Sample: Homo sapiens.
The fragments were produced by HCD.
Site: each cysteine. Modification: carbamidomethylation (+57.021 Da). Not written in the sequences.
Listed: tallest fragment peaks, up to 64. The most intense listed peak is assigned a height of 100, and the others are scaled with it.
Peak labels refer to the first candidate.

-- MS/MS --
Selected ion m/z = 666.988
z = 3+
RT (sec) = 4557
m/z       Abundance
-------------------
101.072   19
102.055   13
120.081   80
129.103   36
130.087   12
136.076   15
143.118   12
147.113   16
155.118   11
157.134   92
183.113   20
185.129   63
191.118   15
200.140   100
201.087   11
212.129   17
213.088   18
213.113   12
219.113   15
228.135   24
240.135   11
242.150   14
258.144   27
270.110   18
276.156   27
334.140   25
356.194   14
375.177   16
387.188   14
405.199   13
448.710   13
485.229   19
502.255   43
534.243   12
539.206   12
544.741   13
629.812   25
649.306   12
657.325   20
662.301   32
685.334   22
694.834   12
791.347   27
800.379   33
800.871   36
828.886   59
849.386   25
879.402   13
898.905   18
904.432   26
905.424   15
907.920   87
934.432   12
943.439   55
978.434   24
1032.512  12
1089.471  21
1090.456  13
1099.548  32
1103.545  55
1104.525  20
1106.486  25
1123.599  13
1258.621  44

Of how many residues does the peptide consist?
19 amino acid residues.

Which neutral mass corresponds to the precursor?
Applying (m/z − 1.00728) × 3 yields 1997.942 Da.

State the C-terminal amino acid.
K = lysine.

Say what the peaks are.
147.11 is y1, 276.16 is y2, 405.20 is y3, 534.24 is y4, 662.30 is y6, 791.35 is y7, 904.43 is y8, 1032.51 is y9, 1258.62 is y11, 629.81 is y11(2+), 800.38 is y14(2+), 828.89 is y15(2+), 879.40 is y16(2+), 907.92 is y17(2+), 943.44 is y18(2+), 185.13 is b2, 242.15 is b3, 129.10 is y1-H2O, 130.09 is y1-NH3, 258.14 is y2-H2O, 387.19 is y3-H2O, 685.33 is y12-H2O(2+), 898.91 is y17-H2O(2+), 934.43 is y18-H2O(2+), 157.13 is a2, 201.09 is AE internal, 213.09 is PD internal, 270.11 is GPD internal, 102.06 is immonium E

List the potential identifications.
IAGTGPDEPEKLEGAEEEK
Confidence in the match: confident, 99%

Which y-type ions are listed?
y1, y2, y3, y4, y6, y7, y8, y9, y11, y14, y15, y16, y17 and y18.

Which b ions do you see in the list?
b2 and b3.

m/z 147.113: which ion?
That peak, m/z 147.113, is y1: the last residue (K), charge 1+.